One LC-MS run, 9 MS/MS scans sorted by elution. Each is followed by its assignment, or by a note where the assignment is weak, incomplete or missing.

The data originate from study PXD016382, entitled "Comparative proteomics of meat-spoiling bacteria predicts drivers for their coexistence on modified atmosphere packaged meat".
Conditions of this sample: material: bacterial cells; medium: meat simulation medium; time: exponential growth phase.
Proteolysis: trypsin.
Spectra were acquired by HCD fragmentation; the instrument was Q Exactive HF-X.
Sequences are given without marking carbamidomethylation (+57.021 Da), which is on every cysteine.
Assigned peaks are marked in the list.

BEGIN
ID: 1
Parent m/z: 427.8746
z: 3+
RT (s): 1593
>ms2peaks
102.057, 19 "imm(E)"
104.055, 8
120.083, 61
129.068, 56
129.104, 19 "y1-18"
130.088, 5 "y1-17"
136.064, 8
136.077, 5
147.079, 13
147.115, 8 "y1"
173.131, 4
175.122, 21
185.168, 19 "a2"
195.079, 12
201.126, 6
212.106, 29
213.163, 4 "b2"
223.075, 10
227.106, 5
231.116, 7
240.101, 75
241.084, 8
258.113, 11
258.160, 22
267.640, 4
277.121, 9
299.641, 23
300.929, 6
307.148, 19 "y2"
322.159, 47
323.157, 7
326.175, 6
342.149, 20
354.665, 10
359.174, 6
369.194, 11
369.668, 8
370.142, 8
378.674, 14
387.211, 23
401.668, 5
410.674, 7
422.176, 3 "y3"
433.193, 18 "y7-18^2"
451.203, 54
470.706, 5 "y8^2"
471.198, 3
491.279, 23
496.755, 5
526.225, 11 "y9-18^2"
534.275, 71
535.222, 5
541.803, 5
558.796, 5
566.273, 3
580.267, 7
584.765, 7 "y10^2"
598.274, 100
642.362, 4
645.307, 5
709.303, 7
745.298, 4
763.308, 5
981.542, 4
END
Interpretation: LVEGD(-h2o)HNIDCK - very weak

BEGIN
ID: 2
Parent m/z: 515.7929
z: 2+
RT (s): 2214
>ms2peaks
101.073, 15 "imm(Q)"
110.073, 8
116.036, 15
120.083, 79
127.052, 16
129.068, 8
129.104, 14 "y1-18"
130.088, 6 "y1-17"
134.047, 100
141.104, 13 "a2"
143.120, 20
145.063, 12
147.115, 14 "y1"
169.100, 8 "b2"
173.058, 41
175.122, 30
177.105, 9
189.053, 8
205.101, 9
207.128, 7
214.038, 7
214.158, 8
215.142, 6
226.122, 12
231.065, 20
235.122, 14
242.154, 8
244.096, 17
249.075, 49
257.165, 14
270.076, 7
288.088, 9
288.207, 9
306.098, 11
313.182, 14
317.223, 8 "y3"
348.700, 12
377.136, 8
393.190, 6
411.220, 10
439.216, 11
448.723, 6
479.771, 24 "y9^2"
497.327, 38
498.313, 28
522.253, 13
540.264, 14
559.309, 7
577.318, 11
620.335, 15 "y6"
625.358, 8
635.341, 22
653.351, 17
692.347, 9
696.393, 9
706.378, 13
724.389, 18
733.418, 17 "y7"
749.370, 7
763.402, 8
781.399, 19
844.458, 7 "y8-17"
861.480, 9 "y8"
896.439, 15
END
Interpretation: APQLSTDGLK isolated at M+1 - strong
PTMs: none; Chemical formula: C44H76N12O16; Theoretical neutral mass: 1028.5502 Da; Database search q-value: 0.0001

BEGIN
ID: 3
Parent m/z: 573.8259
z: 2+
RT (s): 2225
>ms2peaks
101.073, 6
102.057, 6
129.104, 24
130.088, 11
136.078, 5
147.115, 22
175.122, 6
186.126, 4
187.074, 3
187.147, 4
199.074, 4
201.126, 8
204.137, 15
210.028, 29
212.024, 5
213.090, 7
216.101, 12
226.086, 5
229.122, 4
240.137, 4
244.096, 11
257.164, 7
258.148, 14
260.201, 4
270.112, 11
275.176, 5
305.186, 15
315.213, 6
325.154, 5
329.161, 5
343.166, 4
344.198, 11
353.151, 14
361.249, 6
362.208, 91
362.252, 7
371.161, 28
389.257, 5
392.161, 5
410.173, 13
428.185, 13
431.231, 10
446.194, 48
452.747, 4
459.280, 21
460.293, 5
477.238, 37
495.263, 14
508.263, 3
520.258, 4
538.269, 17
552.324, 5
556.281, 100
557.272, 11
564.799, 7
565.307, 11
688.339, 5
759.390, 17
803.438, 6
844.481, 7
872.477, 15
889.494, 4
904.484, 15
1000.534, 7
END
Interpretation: no reliable match

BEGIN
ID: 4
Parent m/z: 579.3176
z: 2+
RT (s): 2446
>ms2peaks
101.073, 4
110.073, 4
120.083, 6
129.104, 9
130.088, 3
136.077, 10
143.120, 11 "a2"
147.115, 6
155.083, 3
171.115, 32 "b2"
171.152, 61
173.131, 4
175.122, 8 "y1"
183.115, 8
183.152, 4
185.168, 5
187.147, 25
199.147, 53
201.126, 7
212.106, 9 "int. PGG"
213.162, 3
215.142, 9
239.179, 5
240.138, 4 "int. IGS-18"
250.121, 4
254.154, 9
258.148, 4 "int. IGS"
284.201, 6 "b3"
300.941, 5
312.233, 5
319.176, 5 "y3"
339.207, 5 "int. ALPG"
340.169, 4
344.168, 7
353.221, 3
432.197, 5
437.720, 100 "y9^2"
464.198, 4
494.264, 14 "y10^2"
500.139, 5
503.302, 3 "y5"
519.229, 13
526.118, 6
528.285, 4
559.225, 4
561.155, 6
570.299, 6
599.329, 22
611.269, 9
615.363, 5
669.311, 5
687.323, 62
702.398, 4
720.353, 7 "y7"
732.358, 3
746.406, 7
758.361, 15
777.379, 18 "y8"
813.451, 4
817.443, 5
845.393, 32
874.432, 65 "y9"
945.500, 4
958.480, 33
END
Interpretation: VALPGGCAIGSR - very strong
PTMs: only the fixed ones; Chemical formula: C48H84N16O15S; Theoretical neutral mass: 1156.6023 Da; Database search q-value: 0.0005

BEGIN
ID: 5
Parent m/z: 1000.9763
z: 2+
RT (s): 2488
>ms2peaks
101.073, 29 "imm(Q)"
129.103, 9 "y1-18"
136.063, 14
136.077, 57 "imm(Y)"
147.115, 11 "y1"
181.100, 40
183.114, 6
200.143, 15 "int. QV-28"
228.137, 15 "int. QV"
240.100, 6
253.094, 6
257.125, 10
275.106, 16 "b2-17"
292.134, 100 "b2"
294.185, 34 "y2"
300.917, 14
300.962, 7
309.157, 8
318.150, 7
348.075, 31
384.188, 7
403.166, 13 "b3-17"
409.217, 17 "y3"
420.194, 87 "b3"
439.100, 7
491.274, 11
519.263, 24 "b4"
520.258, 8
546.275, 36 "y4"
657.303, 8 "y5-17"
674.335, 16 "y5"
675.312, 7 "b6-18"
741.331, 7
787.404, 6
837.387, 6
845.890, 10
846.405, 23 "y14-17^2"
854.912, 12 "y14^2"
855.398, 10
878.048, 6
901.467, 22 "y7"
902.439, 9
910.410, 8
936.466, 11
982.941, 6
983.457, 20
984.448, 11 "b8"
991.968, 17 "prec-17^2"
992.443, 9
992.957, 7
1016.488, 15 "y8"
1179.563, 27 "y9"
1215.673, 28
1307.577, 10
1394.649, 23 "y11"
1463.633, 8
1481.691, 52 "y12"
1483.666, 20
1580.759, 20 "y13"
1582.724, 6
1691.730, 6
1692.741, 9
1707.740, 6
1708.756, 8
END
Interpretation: YQQVSSQYDNLQHDFK isolated at M+1 - very strong
PTMs: none; Chemical formula: C88H126N24O30; Theoretical neutral mass: 1998.9072 Da; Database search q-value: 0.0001

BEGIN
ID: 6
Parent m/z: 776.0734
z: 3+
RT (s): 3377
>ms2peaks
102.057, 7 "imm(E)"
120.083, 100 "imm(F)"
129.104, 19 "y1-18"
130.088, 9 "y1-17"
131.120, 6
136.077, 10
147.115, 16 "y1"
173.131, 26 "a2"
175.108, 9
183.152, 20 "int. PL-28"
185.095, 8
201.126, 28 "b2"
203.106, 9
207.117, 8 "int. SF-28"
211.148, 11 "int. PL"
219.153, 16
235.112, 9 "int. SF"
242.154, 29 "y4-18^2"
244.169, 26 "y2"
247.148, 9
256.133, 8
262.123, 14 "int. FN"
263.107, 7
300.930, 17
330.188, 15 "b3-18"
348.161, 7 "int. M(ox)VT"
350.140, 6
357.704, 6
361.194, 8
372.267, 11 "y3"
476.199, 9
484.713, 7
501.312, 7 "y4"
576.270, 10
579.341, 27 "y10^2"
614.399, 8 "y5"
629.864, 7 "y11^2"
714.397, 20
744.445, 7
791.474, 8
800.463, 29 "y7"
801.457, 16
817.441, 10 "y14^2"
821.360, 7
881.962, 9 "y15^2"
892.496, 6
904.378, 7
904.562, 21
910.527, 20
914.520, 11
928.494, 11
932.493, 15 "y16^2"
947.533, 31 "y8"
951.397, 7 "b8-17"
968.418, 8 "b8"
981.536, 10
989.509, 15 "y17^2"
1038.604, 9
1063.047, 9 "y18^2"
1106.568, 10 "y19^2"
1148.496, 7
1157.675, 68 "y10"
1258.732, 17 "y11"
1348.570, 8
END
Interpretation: LSFNTEEM(ox)VTPLFGELEKPK isolated at M+1 - very strong
PTMs: oxidation on M8; Chemical formula: C105H165N23O34S; Theoretical neutral mass: 2324.1610 Da; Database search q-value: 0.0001

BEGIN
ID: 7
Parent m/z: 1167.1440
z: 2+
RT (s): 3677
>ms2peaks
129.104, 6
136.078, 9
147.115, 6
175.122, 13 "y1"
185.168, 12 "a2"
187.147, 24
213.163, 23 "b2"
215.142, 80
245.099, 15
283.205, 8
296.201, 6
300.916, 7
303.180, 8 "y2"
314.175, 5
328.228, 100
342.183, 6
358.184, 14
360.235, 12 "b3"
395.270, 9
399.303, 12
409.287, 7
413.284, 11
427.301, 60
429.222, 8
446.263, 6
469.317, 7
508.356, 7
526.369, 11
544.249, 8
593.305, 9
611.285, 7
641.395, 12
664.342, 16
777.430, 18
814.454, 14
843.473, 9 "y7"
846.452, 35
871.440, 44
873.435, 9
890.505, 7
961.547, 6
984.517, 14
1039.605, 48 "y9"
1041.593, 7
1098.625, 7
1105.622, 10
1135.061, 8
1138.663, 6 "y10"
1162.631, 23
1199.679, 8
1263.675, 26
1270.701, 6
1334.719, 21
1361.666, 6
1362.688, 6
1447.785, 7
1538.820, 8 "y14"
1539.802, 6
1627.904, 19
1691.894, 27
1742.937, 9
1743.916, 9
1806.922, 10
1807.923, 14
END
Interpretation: IVFLSSFGDNNVPVANELIQR isolated at M+1 - strong
PTMs: none; Chemical formula: C105H166N28O32; Theoretical neutral mass: 2331.2223 Da; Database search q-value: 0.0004

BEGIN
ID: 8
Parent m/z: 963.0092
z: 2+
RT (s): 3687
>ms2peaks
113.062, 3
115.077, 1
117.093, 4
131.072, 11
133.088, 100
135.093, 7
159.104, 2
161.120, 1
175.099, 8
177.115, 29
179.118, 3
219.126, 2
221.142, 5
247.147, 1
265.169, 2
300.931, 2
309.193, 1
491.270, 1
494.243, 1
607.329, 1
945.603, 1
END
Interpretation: none found

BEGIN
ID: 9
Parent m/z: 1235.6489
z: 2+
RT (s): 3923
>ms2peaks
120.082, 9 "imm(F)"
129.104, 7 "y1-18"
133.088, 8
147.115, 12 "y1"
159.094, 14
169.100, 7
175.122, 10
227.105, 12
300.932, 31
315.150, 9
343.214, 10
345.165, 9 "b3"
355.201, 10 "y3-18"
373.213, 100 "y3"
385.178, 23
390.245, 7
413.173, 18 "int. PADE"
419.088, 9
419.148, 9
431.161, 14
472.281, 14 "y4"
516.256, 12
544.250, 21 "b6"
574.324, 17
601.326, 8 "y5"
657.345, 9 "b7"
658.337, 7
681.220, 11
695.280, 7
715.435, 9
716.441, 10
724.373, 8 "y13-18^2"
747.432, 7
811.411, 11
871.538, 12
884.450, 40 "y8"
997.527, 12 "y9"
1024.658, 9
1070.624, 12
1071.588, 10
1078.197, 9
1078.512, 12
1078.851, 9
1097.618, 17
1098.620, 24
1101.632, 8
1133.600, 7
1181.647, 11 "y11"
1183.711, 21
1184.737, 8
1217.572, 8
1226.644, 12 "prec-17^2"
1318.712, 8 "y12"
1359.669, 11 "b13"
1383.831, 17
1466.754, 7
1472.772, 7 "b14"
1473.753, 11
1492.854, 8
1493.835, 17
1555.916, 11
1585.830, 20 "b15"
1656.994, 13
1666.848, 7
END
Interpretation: MVNAGALFAEFHALLPADEVPEK isolated at M+1 - very strong
PTMs: none; Chemical formula: C113H173N27O33S; Theoretical neutral mass: 2468.2410 Da; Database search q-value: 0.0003